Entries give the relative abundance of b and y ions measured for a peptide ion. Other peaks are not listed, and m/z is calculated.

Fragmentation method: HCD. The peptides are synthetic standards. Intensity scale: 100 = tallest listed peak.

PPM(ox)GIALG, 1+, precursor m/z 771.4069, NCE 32
189.123 ... 8 y2
195.113 ... 15 b2
260.160 ... 5 y3
342.148 ... 36 b3
399.170 ... 44 b4
512.254 ... 100 b5
583.291 ... 96 b6
674.354 ... 71 y7
696.375 ... 60 b7

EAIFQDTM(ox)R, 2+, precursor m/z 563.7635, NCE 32
175.119 ... 10 y1
201.087 ... 100 b2
314.171 ... 22 b3
322.154 ... 5 y2
333.647 ... 4 y5++
407.182 ... 20 y6++
423.202 ... 28 y3
461.239 ... 1 b4
463.724 ... 3 y7++
538.229 ... 64 y4
666.288 ... 82 y5
813.356 ... 99 y6
926.440 ... 14 y7
997.477 ... 1 y8

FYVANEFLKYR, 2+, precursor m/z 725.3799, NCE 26
175.119 ... 10 y1
311.139 ... 100 b2
338.182 ... 16 y2
410.207 ... 35 b3
466.277 ... 15 y3
481.245 ... 9 b4
485.261 ... 6 y7++
520.780 ... 28 y8++
570.314 ... 89 y9++
579.361 ... 11 y4
595.287 ... 2 b5
651.846 ... 35 y10++
724.330 ... 6 b6
726.430 ... 30 y5
855.472 ... 17 y6
871.398 ... 2 b7
969.515 ... 53 y7
984.483 ... 2 b8
1040.552 ... 93 y8
1112.578 ... 1 b9
1139.621 ... 64 y9
1275.641 ... 3 b10
1302.684 ... 2 y10

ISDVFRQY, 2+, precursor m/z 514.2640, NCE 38
182.081 ... 30 y1
201.123 ... 22 b2
310.140 ... 4 y2
316.150 ... 21 b3
415.219 ... 3 b4
466.241 ... 7 y3
613.309 ... 30 y4
712.378 ... 34 y5
827.405 ... 100 y6
846.447 ... 1 b7

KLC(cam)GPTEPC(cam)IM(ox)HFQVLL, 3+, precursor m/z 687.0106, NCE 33
132.102 ... 100 y1
230.123 ... 3 b4++
242.186 ... 10 b2
245.186 ... 89 y2
329.173 ... 4 b6++
344.254 ... 2 y3
393.694 ... 2 b7++
402.217 ... 16 b3
442.221 ... 5 b8++
459.238 ... 12 b4
522.236 ... 2 b9++
556.291 ... 9 b5
578.778 ... 3 b10++
637.325 ... 2 y10++
652.296 ... 4 b11++
657.339 ... 15 b6
720.825 ... 24 b12++
786.381 ... 46 b7
794.359 ... 30 b13++
858.389 ... 79 b14++
907.923 ... 30 b15++
909.423 ... 4 y15++
964.465 ... 3 b16++
1016.560 ... 4 y8
1043.465 ... 5 b9
1156.549 ... 4 b10
1303.584 ... 5 b11

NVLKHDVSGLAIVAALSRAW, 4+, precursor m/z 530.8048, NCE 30
205.097 ... 4 y1
214.119 ... 9 b2
276.134 ... 2 y2
316.679 ... 7 y5++
327.203 ... 3 b3
352.198 ... 3 y6++
387.716 ... 2 y7++
432.235 ... 7 y3
449.598 ... 2 b13+++
473.277 ... 2 b14+++
475.756 ... 3 b9++
519.267 ... 55 y4
532.298 ... 16 b10++
567.817 ... 100 b11++
624.359 ... 64 b12++
632.352 ... 48 y5
673.893 ... 23 b13++
703.389 ... 44 y6
709.412 ... 9 b14++
744.930 ... 3 b15++
774.426 ... 44 y7
806.452 ... 2 b7
873.494 ... 5 y8
1063.589 ... 1 b10
1134.627 ... 6 b11

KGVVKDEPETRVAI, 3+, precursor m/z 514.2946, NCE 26
378.716 ... 18 b7++
384.261 ... 9 b4
393.229 ... 73 y7++
491.764 ... 9 b9++
559.356 ... 18 y5
628.846 ... 9 y11++
705.391 ... 9 b13++
706.891 ... 100 y13++
756.425 ... 18 b7
785.452 ... 45 y7

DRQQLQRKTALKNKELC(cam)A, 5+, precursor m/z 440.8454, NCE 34
200.601 ... 8 b3++
250.086 ... 45 y2
264.630 ... 12 b4++
272.135 ... 47 b2
321.172 ... 4 b5++
385.551 ... 15 b9+++
400.194 ... 49 b3
409.230 ... 16 b10+++
431.726 ... 10 y7++
446.925 ... 9 b11+++
463.252 ... 23 b7++
489.623 ... 37 b12+++
520.628 ... 20 y13+++
527.299 ... 50 b8++
527.638 ... 15 b13+++
528.253 ... 76 b4
558.322 ... 21 y14+++
570.336 ... 32 b14+++
613.342 ... 100 b10++
641.337 ... 10 b5
651.045 ... 21 b16+++
669.884 ... 51 b11++
733.931 ... 15 b12++
790.953 ... 7 b13++